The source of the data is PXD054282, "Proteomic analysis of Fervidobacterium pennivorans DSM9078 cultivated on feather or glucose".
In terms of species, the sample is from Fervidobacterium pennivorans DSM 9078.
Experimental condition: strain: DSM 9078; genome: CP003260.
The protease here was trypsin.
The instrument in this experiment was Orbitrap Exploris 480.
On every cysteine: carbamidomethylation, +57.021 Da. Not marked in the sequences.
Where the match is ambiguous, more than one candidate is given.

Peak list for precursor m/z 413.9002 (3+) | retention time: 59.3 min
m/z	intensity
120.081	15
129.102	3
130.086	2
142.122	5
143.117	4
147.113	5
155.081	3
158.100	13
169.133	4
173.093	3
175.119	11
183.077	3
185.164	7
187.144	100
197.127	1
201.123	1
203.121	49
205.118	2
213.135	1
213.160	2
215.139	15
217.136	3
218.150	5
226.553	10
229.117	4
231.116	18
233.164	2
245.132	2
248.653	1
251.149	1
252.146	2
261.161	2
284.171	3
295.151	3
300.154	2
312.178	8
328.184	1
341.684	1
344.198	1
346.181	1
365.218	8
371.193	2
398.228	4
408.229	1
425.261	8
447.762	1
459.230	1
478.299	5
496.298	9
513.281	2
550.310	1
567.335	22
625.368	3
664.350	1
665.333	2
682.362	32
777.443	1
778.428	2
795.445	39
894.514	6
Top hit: TIMVLDAAIHR
Posterior probability: 0.99
Could also be: none
Mass error: -1.4 ppm
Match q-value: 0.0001
Neutral mass: 1238.679 Da
Peak labels:
y1 175.12
int VL-CO 185.16
a2 187.14
b2-H2O 197.13
int LD-CO 201.12
int MV-CO 203.12
y3(2+) 213.14
int VL 213.16
b2 215.14
int IM-CO 217.14
int LD 229.12
int MV 231.12
int IM 245.13
y4(2+) 248.65
int IH 251.15
y5(2+) 284.17
y2-NH3 295.15
int LDA 300.15
y2 312.18
int VLD 328.18
y6(2+) 341.68
int IMV 344.20
b3 346.18
int LDAA 371.19
y7(2+) 398.23
precursor-NH3(3+) 408.23
y3 425.26
y8(2+) 447.76
int MVLD 459.23
y4 496.30
y9(2+) 513.28
y5-NH3 550.31
y5 567.34
y6-H2O 664.35
y6-NH3 665.33
y6 682.36
y7-H2O 777.44
y7 795.45
y8 894.51